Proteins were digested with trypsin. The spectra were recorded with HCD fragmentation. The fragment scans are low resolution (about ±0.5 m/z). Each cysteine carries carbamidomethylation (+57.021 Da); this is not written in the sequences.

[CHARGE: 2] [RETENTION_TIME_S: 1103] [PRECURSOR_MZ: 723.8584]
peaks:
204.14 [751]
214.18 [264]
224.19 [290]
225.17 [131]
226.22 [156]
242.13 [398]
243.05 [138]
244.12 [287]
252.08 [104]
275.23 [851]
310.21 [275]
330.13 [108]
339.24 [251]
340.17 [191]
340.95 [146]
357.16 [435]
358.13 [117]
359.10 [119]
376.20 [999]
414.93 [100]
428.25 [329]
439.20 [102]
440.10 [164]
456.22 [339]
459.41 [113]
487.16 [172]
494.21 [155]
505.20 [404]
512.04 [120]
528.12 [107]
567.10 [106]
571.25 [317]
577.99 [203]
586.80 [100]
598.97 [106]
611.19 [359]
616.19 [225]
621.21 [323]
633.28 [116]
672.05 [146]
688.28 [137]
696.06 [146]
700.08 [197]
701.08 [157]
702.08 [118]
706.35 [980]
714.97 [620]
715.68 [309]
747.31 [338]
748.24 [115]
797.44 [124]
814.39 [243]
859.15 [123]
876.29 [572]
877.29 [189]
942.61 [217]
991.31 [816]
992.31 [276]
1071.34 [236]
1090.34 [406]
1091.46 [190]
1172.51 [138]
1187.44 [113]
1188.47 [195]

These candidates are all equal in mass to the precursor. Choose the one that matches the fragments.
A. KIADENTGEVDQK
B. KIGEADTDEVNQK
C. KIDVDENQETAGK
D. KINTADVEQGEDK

Candidate C, KIDVDENQETAGK. Ion types: b and y; matched: 6 for A, 7 for B, 20 for C and 3 for D.

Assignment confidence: 99%
Assignments: y2 204.14, a2 214.18, b2-H2O 224.19, b2 242.13, y3 275.23, b3-H2O 339.24, b3 357.16, y4-NH3 359.10, y4 376.20, a4 428.25, b4-NH3 439.20, b4 456.22, y5-H2O or y9-H2O++ 487.16, y5 505.20, b5 571.25, y6 633.28, prec-H2O++ 714.97, y7 747.31, y7 isotope 748.24, b7 814.39, y8 876.29, y8 isotope 877.29, y9 991.31, y9 isotope 992.31, b9 1071.34, y10 1090.34, y10 isotope 1091.46, b10 1172.51, y11-H2O 1187.44, y11-NH3 1188.47